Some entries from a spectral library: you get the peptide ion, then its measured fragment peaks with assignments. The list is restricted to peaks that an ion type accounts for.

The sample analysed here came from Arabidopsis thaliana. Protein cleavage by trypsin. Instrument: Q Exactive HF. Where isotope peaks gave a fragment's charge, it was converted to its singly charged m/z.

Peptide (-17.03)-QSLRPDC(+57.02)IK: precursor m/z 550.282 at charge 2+
84.081 24 immonium K-NH3
86.097 85 immonium L/I
129.102 53 y1-H2O
130.086 49 y1-NH3
133.043 16 immonium C(cam)
147.113 84 y1
260.197 14 y2
373.118 11 internal-PDC(+57.02)
420.227 30 y3
468.257 58 b4
632.306 34 y5
680.336 92 b6
840.366 98 b7
925.451 47 a8
953.450 49 b8
1099.556 999 p
Posterior probability: 99%